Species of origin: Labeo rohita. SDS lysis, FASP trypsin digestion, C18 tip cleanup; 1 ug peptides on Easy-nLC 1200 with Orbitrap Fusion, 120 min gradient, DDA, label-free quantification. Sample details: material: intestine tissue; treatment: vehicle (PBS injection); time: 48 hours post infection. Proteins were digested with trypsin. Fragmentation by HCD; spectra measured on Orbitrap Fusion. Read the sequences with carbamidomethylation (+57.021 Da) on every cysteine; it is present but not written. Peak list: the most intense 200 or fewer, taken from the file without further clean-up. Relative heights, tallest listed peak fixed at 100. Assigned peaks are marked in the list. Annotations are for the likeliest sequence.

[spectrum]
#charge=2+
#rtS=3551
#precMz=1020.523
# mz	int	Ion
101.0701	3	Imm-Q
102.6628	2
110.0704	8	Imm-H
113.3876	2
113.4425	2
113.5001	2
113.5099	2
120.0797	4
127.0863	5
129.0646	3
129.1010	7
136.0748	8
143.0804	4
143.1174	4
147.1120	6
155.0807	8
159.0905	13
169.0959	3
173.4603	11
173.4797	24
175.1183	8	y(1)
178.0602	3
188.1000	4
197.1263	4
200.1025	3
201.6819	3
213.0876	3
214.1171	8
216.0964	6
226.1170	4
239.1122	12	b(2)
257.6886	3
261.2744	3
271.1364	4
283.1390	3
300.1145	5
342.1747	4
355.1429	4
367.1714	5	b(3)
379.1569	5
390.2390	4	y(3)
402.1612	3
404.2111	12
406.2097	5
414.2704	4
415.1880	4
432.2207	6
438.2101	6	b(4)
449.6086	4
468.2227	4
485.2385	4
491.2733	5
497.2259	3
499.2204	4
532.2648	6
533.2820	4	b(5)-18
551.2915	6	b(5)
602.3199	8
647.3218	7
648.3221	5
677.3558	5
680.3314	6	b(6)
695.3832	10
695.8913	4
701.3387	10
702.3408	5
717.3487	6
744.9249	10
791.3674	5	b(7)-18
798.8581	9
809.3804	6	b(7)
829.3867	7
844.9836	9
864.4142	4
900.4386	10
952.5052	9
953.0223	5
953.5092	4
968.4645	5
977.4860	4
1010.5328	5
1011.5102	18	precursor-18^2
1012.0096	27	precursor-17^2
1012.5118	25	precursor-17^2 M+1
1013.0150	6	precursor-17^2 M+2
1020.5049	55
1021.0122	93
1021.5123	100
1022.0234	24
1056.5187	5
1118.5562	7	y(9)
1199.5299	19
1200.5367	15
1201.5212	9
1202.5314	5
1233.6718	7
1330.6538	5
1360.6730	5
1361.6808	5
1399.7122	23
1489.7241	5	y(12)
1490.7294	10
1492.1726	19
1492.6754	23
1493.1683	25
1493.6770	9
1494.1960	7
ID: HTQALEELTEQLEQSKR (confidence 0.99)
Modifications: none
Intensity explained: 16%
Backbone bonds with an ion: 9 of 16
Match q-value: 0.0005
Species: Labeo rohita
Precursor neutral mass: 2039.031 Da
Residues whose order the peaks leave open: H1-T2, T9-Q14, S15-K16